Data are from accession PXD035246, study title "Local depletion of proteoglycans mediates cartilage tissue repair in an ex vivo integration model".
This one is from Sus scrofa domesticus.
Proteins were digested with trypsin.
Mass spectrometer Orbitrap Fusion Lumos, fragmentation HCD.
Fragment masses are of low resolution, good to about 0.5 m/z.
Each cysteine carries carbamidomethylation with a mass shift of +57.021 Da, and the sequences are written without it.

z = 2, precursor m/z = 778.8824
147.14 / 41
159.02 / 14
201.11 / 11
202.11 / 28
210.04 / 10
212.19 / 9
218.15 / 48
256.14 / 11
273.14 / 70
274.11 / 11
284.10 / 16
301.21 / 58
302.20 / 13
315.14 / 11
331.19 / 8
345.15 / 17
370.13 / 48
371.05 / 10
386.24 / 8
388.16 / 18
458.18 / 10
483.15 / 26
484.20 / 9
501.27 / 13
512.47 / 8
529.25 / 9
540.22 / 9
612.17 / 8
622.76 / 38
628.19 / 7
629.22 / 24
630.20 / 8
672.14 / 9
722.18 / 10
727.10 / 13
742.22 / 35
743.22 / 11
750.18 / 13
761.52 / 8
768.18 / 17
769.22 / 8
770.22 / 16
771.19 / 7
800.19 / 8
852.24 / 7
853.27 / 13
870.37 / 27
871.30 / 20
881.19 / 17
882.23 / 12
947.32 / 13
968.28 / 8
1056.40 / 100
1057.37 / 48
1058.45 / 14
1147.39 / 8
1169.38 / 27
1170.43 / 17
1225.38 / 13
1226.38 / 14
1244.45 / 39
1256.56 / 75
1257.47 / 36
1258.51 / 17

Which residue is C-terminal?
Lysine (K)

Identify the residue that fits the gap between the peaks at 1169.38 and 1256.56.
A gap of 87.18 fits serine (S), residue mass 87.03.

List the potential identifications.
NWSIWQIQDSSGK(+8), 99%

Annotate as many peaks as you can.
1056.40 y9
1256.56 y11
273.14 a2
301.21 b2
1057.37 y9 isotope
370.13 b3-H2O
1257.47 y11 isotope
742.22 y7
870.37 y8
1169.38 y10
483.15 b4-H2O or y5-H2O
629.22 y6
871.30 y8 isotope
388.16 b3
1170.43 y10 isotope
284.10 b2-NH3
159.02 Imm-W
501.27 y5 or b4
853.27 y8-NH3
315.14 y6++
743.22 y7 isotope
212.19 y2
612.17 y6-NH3
630.20 y6 isotope
386.24 y4
852.24 y8-H2O

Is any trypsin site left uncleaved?
None.